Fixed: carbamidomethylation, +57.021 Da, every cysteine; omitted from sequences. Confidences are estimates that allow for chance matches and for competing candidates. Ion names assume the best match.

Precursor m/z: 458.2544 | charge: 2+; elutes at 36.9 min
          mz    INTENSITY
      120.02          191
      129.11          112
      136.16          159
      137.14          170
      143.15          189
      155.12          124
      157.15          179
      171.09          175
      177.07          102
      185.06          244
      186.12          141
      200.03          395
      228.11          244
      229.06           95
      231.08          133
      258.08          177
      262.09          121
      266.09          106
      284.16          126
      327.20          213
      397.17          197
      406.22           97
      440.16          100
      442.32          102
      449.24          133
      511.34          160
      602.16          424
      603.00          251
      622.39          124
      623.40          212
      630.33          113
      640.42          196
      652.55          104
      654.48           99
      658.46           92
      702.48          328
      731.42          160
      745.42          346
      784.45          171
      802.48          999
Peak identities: 155.12 (y(1) +K[Label:13C(6)15N(2)]), 284.16 (y(2) +E), 397.17 (y(3) +L), 511.34 (y(4) +N), 658.46 (y(5) +F), 745.42 (y(6) +S), 802.48 (y(7) +G), 171.09 (b(2) +LG), 258.08 (b(3) +S), 137.14 (y(1)-H2O), 784.45 (y(7)-H2O), 143.15 (a(2)), 449.24 (precursor-H2O++), 120.02 (imm F)
Candidates:
1. LGSFNLEK[Label:13C(6)15N(2)] - secure, 99%
Chemical formula: C35[13C]6H66N8[15N]2O13 | Precursor mass error: -1.1 ppm | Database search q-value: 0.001 | Protein: DNA repair protein XRCC4 (XRCC4, Q13426) | Protein positions: 108-115 | Taxon: Homo sapiens | Observed mass: 914.494 Da

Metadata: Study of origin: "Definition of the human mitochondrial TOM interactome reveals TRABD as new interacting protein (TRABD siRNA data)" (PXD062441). In terms of species, the sample is from Homo sapiens. The sample: strain: HEK293 Flp-In T-REx; material: whole cell lysate; medium: SILAC DMEM high glucose with 10% dialyzed FBS; time: 72 h after siRNA transfection; silac mix: TRABD siRNA versus non-targeting siRNA. The proteins were cleaved with trypsin. Acquired on Orbitrap Ascend with HCD. Fragment m/z values are accurate only to about 0.5.